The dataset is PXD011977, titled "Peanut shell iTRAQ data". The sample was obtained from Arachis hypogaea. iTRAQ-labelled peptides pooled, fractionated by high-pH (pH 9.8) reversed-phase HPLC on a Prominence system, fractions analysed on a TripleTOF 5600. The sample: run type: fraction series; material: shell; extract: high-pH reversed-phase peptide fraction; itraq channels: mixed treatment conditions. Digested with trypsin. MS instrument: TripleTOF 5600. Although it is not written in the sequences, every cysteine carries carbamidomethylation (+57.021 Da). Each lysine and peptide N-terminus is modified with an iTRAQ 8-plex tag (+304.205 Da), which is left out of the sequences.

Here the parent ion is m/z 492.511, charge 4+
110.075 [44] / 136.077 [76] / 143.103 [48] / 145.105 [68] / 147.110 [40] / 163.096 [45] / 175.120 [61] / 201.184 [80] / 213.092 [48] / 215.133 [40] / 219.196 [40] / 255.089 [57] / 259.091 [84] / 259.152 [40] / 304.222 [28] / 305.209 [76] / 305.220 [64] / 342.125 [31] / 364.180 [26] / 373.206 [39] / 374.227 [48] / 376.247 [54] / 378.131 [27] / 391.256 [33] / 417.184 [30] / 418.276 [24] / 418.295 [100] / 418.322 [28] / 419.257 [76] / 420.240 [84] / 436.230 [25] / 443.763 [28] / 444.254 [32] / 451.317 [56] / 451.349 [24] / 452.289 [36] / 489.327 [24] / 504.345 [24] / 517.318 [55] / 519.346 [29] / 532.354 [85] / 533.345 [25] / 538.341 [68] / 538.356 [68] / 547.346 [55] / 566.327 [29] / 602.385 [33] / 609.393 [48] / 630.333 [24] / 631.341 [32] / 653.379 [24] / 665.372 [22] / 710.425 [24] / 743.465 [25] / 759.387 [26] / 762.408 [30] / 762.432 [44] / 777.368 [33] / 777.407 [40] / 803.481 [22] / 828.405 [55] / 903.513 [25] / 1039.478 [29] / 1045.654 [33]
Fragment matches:
| m/z | ion |
|---|---|
| 451.317 | y1 +K |
| 538.356 | y2 +S |
| 609.393 | y3 +A |
| 710.425 | y4 +T |
| 418.295 | b1 +L |
| 547.346 | b2 +E |
| 777.407 | b4 +DD |
| 1039.478 | b6 +FD |
| 759.387 | b4-H2O |
| 519.346 | a2 |
Candidate sequences:
1) LEDDFDAFTASK (confidence 0.99)
Formula: C74[13C]14H135N19[15N]2O29
Calculated mass: 1966.0145 Da
Cleavages seen: 8 of 11
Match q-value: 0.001
Protein: UspA domain-containing protein (Ahy_B08g092864, A0A444Y4T5)
Organism: Arachis hypogaea
Precursor neutral mass: 1966.015 Da
Stretches of unproven order: F5-D6, A7-F8